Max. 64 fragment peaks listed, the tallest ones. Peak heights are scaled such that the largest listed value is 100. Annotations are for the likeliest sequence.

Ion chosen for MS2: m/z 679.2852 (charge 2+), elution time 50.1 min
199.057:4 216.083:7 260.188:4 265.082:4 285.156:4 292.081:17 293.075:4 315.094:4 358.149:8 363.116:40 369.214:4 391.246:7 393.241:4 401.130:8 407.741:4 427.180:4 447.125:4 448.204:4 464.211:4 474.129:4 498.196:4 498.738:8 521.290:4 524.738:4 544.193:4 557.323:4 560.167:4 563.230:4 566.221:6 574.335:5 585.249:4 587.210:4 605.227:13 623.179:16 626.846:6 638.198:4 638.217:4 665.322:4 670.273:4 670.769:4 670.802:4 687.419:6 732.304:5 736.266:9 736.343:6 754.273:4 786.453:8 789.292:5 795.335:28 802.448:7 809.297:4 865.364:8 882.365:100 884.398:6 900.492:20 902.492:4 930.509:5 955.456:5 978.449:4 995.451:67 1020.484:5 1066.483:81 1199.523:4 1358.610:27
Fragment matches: {"795.34": "y6", "882.37": "y7 +S", "995.45": "y8 +L", "1066.48": "y9 +A", "292.08": "b2 +C[Carbamidomethyl]M", "363.12": "b3 +A", "563.23": "b5 +LS", "524.74": "y9-H2O++", "670.27": "precursor-H2O++", "670.77": "precursor-NH3++"}
Call: C[Carbamidomethyl]MALSDC[Carbamidomethyl]EMLK
Match probability: 90%
Mods: carbamidomethylation on C1 and carbamidomethylation on C7; Formula: C53H92N14O19S4; Error: +0.9 ppm; Share of listed intensity explained: 52%; Cleavages seen: 4 of 10; From protein: CD59 glycoprotein-like (ly97.3, A0A8D0D283); Residues: 107-117; Observed mass: 1356.556 Da

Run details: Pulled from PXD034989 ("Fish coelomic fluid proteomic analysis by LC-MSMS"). Cleavage enzyme: trypsin. Instrument of acquisition: timsTOF Pro.